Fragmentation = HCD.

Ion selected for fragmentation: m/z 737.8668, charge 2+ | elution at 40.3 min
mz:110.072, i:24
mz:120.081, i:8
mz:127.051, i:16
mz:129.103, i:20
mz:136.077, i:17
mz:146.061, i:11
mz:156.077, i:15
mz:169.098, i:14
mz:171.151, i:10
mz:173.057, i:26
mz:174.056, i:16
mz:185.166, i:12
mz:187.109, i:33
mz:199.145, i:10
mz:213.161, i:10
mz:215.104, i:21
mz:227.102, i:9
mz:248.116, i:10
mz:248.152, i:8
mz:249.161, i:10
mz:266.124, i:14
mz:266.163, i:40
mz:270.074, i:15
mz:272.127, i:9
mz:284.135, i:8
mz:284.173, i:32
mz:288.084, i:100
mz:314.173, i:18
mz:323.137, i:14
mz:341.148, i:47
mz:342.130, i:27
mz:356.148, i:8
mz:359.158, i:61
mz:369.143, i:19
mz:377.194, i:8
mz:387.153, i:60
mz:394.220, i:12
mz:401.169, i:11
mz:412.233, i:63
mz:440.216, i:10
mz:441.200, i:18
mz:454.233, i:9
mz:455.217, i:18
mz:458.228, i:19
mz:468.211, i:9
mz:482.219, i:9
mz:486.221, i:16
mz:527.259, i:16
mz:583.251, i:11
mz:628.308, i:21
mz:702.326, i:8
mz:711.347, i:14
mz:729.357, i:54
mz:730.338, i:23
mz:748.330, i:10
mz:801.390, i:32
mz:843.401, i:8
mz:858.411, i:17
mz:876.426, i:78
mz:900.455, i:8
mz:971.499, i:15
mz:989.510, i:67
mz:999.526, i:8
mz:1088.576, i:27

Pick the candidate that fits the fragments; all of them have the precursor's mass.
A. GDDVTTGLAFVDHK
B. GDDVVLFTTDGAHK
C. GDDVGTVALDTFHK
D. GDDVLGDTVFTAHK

Option: B; peptide: GDDVVLFTTDGAHK.

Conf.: 99%
Peak assignments: 288.084 [b_3]; 876.426 [y_8]; 989.510 [y_9]; 412.233 [y_4]; 359.158 [a_4]; 387.153 [b_4]; 729.357 [y_7]; 266.163 [y_2-H2O]; 187.109 [int DV-CO]; 284.173 [y_2]; 1088.576 [y_10]; 173.057 [b_2]; 110.072 [imm H]; 628.308 [y_6]; 215.104 [int DV]; 129.103 [y_1-H2O]; 369.143 [b_4-H2O]; 458.228 [a_5]; 314.173 [int DVV]; 858.411 [y_8-H2O]; 527.259 [y_5]; 486.221 [b_5]; 270.074 [b_3-H2O]; 971.499 [y_9-H2O]; 266.124 [int GAH]; 711.347 [y_7-H2O]; 394.220 [y_4-H2O]; 185.166 [int VL-CO]; 199.145 [int VV]; 213.161 [int VL]; 171.151 [int VV-CO]; 468.211 [b_5-H2O]; 120.081 [imm F]